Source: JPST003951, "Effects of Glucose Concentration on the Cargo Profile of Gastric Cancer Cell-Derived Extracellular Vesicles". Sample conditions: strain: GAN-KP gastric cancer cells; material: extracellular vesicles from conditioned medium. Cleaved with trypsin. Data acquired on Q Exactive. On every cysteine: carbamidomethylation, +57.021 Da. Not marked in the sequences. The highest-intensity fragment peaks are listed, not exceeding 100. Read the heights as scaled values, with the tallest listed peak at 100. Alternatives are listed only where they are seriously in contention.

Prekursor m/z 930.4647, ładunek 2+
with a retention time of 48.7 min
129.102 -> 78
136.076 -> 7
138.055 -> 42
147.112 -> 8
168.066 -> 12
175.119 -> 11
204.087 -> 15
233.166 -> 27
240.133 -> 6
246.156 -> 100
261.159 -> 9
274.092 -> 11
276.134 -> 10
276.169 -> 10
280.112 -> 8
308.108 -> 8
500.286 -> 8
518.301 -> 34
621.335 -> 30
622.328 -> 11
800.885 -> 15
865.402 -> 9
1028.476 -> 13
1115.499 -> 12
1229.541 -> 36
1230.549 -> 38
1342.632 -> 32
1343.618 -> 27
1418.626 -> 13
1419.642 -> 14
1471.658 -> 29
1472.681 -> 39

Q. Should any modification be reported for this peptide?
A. Nope.

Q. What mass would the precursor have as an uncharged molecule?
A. 1858.915 Da, calculated as (m/z − 1.00728) × 2.

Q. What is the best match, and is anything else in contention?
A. IFKELNSYEDFLDAR
Conf.: near certain, 99%

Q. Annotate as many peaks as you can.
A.
ion	m/z
y1	175.119
y2	246.156
y5	621.335
y7	865.402
y8	1028.476
y9	1115.499
y10	1229.541
y11	1342.632
y12	1471.658
b2	261.159
b4	518.301
b4-H2O	500.286
a2	233.166
FK internal	276.169
imm Y	136.076
y10 iso1	1230.549

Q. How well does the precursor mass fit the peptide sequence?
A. m/z (calc) = 930.4623; error = +2.5 ppm.